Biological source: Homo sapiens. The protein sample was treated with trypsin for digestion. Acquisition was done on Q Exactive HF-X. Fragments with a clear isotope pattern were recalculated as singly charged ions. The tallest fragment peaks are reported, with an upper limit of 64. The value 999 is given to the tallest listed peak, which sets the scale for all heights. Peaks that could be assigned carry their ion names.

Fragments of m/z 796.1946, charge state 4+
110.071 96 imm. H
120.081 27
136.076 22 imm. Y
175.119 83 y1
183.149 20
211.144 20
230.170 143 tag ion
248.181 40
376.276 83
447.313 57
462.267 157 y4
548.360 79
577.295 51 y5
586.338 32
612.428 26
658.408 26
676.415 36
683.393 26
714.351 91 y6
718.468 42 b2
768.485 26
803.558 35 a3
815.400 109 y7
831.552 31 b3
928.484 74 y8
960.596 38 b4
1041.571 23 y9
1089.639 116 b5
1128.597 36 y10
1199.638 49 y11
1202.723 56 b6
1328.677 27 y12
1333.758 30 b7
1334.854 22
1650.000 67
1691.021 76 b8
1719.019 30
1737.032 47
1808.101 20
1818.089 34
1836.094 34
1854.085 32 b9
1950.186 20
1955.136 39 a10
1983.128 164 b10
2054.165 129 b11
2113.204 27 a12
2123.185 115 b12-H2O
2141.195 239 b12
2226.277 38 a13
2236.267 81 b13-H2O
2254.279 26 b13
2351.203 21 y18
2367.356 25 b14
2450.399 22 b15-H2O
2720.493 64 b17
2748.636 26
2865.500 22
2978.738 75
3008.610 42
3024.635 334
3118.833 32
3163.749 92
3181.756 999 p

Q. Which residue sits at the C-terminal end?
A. That is arginine (R).

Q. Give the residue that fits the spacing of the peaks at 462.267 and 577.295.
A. A residue mass of 115.027, that of aspartate (D), matches the observed gap of 115.028.

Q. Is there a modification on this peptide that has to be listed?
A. Yes, it has a TMT 6/10/11-plex tag on the N-terminus, a TMT 6/10/11-plex tag on K1 and a TMT 6/10/11-plex tag on K8.

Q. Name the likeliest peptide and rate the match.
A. {"[+229.1629]-K[+229.1629]MLEEIMK[+229.1629]YEASILTHDSSIR": "99%"}

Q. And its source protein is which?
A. Fibrinogen gamma chain (FGG, P02679), residues 114 to 134.

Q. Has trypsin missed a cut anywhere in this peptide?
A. Yes; the enzyme missed 2, after K1 and K8.

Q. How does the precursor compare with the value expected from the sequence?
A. Calculated m/z: 796.1947; error: -0.1 ppm.

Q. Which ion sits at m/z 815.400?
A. m/z 815.400 = y7; the last 7 residues (THDSSIR), charge 1+.